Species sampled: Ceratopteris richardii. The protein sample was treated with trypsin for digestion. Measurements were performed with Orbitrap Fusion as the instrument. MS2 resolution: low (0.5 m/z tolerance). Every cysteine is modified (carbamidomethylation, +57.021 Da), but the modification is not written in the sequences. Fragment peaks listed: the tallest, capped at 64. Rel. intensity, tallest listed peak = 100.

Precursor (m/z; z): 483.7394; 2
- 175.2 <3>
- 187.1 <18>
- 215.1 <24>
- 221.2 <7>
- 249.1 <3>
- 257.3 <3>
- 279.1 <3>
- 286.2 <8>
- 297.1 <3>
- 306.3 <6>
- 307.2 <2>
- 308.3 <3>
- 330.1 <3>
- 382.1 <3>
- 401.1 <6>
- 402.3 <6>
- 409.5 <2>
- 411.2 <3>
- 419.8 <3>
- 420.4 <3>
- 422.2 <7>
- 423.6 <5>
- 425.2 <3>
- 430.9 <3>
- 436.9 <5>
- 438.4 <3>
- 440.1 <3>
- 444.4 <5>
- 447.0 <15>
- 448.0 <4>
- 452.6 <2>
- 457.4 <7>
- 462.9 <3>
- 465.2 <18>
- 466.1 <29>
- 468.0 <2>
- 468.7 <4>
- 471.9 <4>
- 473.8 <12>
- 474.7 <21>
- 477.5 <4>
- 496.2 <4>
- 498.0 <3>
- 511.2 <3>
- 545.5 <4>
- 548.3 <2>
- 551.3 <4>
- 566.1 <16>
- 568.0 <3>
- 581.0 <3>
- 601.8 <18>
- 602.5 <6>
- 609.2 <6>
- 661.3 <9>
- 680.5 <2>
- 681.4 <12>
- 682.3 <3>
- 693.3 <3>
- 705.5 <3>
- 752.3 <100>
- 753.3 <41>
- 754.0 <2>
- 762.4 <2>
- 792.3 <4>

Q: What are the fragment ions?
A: 175.2 y1, 566.1 y4, 681.4 y5, 752.3 y6, 215.1 b2, 286.2 b3, 401.1 b4, 661.3 b6, 792.3 b7, 187.1 a2, 474.7 precursor-18^2+, 682.3 y5 M+1, 753.3 y6 M+1

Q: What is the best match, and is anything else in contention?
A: DVADFIMR (high)

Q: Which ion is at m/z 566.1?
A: That peak, m/z 566.1, is y4: the last 4 residues (FIMR), charge 1+.